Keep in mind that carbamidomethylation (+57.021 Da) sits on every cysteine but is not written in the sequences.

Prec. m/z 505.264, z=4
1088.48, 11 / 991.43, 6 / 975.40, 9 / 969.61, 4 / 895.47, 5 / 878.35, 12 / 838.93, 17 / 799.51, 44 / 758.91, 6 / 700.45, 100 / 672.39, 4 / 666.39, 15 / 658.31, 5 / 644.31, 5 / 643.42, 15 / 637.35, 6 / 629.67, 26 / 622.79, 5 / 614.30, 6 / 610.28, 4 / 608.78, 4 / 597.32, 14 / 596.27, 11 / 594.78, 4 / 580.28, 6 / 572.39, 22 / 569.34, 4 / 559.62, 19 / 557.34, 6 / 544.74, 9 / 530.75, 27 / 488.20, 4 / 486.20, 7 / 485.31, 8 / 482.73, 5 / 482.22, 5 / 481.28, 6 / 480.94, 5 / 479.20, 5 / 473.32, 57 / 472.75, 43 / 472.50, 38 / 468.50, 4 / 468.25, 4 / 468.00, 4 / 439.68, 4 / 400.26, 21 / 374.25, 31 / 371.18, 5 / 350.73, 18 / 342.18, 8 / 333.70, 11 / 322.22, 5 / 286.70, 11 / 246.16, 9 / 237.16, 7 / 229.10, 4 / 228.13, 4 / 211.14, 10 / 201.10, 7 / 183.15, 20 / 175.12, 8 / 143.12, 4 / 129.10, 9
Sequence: MPLCDKCGSGIVGAVVKAR
How sure: high, 99%
Molecular formula: C84H148N26O25S3
Calculated monoisotopic mass: 2017.0271 Da
Explained intensity: 74%
Bond coverage: 15 of 18
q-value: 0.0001
Protein: PDZ and LIM domain protein 3 (PDLIM3, Q53GG5)
Protein positions: 291-309
Precursor neutral mass: 2017.027 Da
Order not shown by the fragments: D5-K6, G8-S9, G10-I11
Ions assigned:
mz,ion
175.12,y1
246.16,y2
374.25,y3
473.32,y4
237.16,y4++
572.39,y5
286.70,y5++
643.42,y6
322.22,y6++
700.45,y7
350.73,y7++
799.51,y8
400.26,y8++
969.61,y10
485.31,y10++
557.34,y12++
637.35,y13++
758.91,y15++
838.93,y16++
559.62,y16+++
895.47,y17++
597.32,y17+++
629.67,y18+++
472.50,y18++++
229.10,b2
342.18,b3
201.10,a2
183.15,int. PL-CO
211.14,int. PL
228.13,int. VGA
371.18,int. PLC
486.20,int. PLCD
614.30,int. PLCDK
472.75,y18++++ isotope

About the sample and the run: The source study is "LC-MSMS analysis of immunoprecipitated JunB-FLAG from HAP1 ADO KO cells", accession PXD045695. The biological material was derived from Homo sapiens. Experimental condition: strain: HAP1; material: cells; genotype: ADO knockout, transfected with JUNB-FLAG plasmid; health: chronic myelogenous leukemia derived cell line; treatment: non-targeting control siRNA; dose: 25 nM siRNA; medium: IMDM; extract: JUNB-FLAG immunoprecipitation (Flag-Trap), Arg-C digest. The measurements used Orbitrap Eclipse as the mass spectrometer and HCD for fragmentation.